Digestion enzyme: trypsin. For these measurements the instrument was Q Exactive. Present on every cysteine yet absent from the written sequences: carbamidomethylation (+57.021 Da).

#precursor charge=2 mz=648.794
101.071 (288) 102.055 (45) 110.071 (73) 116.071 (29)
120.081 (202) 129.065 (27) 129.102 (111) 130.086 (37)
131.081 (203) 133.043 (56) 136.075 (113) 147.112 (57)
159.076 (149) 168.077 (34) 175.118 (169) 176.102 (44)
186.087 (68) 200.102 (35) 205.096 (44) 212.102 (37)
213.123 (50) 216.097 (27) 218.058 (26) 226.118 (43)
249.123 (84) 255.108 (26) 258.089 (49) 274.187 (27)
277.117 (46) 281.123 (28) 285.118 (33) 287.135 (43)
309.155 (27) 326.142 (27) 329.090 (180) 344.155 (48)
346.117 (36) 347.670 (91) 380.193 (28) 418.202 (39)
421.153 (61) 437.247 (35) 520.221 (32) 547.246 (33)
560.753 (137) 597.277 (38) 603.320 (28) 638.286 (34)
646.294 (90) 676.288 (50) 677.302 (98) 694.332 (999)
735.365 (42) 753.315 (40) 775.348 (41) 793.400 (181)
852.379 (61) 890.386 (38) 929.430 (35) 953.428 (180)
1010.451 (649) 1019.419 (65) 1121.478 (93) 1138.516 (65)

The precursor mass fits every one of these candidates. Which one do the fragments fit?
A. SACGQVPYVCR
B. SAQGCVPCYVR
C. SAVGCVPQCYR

B - SAQGCVPCYVR.

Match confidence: high
Assignments: 175.12 y1, 274.19 y2, 437.25 y3, 597.28 y4, 694.33 y5, 347.67 y5^2+, 793.40 y6, 953.43 y7, 1010.45 y8, 1138.52 y9, 159.08 b2, 287.14 b3, 344.16 b4, 677.30 y5-17, 1121.48 y9-17, 326.14 b4-18, 131.08 a2, 186.09 int. QG, 200.10 int. AQ, 218.06 int. GC, 258.09 int. PC, 346.12 int. QGC, 421.15 int. PCY, 520.22 int. VPCY, 101.07 imm(Q), 133.04 imm(C(cam)), 136.08 imm(Y)